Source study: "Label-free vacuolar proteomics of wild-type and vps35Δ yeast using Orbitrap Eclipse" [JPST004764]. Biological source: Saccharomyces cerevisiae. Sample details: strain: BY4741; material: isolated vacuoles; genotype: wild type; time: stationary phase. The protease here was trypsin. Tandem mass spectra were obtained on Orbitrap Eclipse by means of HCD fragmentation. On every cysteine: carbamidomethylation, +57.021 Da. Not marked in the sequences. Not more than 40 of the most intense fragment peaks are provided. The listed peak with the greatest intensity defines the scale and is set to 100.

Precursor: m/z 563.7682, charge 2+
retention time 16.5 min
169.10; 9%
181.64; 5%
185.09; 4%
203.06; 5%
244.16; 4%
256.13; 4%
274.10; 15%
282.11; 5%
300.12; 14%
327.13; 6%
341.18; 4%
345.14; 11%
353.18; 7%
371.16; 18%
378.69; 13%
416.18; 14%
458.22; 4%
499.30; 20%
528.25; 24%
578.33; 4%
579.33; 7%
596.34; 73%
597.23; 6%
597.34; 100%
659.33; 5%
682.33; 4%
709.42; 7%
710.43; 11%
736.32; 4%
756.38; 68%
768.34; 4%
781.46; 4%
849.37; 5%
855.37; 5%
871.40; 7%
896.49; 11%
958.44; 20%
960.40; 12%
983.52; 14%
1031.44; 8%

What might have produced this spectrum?
1. APSDPCPLGGR - very high, 99%

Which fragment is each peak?
b2	169.10
b3	256.13
internal-PSD-H2O	282.11
internal-PSD	300.12
b4	371.16
y7^2+	378.69
y5	499.30
y10^2+	528.25
y6	659.33
y7	756.38
y8	871.40
y9	958.44

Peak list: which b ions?
b2, b3 and b4.

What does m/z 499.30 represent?
What appears at m/z 499.30 is y5, namely the last 5 residues (PLGGR), charge 1+.

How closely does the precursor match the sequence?
A theoretical m/z of 563.7691 puts the error at -1.6 ppm.

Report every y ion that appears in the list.
y5, y6, y7, y8, y9 and y10.